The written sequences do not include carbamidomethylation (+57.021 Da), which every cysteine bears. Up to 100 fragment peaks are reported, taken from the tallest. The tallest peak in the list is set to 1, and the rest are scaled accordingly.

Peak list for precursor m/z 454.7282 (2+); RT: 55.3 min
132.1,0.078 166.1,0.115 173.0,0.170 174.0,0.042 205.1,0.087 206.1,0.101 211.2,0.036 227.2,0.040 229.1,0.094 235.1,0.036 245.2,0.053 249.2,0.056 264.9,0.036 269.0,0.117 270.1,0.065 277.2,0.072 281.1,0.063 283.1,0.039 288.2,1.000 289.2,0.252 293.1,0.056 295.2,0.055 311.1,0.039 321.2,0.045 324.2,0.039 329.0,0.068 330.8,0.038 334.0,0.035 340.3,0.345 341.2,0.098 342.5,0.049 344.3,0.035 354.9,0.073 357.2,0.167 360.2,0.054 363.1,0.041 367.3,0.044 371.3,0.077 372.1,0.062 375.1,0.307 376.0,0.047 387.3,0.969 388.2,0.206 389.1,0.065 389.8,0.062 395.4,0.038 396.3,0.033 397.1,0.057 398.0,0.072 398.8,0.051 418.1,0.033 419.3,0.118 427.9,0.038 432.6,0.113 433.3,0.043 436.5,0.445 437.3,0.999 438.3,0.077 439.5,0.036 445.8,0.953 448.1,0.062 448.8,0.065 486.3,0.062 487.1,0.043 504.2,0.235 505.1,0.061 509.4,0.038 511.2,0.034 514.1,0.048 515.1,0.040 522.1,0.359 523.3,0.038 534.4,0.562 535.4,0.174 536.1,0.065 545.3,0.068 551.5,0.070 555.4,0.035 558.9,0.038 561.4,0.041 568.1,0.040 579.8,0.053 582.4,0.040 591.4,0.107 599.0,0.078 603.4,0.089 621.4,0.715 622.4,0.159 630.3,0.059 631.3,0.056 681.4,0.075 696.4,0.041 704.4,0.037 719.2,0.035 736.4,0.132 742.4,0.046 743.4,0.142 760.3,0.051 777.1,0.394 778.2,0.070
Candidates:
- DGDSFVRL, probability 99%
Mods: none; Error: +2.1 ppm; Intensity explained: 52%; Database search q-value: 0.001; Precursor neutral mass: 907.442 Da
Marked peaks:
| m/z | ion |
|---|---|
| 132.1 | y1+ |
| 387.3 | y3+ |
| 534.4 | y4+ |
| 621.4 | y5+ |
| 736.4 | y6+ |
| 173.0 | b2+ |
| 375.1 | b4+ |
| 522.1 | b5+ |
| 777.1 | b7+ |
| 357.2 | b4-H2O+ |
| 504.2 | b5-H2O+ |
| 760.3 | b7-NH3+ |
| 288.2 | y2+ or b3+ |
| 603.4 | y5-H2O+ or b6-H2O+ |
| 445.8 | precursor-H2O++ |
| 376.0 | b4+ iso1 |
| 388.2 | y3+ iso1 |
| 505.1 | b5-H2O+ iso1 |
| 523.3 | b5+ iso1 |
| 535.4 | y4+ iso1 |
| 622.4 | y5+ iso1 |
| 778.2 | b7+ iso1 |

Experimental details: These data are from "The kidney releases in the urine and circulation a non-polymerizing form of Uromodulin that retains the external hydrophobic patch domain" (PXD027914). Source species: Homo sapiens. Conditions of this sample: method: Orbitrap Fusion Lumos, chymotrypsin digest, CID. The digest was prepared with chymotrypsin. Note that fragmentation was by CID. MS2 resolution: low (0.5 m/z tolerance).